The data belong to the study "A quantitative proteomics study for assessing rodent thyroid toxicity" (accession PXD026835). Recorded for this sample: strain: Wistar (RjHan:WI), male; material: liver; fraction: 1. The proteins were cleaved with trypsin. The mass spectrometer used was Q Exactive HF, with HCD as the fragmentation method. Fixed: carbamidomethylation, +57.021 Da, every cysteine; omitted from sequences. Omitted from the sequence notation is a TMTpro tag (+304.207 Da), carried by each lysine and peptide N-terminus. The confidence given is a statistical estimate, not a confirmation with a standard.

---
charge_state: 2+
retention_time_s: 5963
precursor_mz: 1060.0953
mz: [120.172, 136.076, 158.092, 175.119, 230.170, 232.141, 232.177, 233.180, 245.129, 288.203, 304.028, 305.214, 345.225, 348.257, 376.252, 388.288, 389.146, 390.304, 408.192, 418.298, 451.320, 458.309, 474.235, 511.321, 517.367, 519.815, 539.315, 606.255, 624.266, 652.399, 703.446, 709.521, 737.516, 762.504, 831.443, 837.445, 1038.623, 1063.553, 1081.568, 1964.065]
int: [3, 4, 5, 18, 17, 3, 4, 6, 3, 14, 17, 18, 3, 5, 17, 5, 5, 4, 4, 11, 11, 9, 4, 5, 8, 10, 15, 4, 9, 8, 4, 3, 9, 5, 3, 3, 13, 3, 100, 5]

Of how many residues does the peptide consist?
Residues: 12.

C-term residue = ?
Arginine, i.e. R.

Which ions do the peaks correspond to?
m/z 175.119: y1 +R
m/z 232.141: y2 +G
m/z 345.225: y3 +L
m/z 458.309: y4 +I
m/z 837.445: y7 +YSE
m/z 1081.568: y9 +PF
m/z 737.516: b1 +K
m/z 1038.623: b3 +WD
m/z 831.443: b8++
m/z 158.092: y1-NH3
m/z 1063.553: y9-H2O
m/z 709.521: a1
m/z 245.129: int. PF
m/z 408.192: int. PFY
m/z 624.266: int. PFYSE
m/z 136.076: Y immonium
m/z 305.214: intact tag

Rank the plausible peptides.
KWDPFYSEILGR
Posterior probability: 99%

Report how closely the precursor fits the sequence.
m/z (calc) = 1060.0952; error = +0.1 ppm.

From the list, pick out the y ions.
y1, y2, y3, y4, y7 and y9.

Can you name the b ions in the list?
b1, b3 and b8.

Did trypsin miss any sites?
Cleavage was missed after K1, for a total of 1.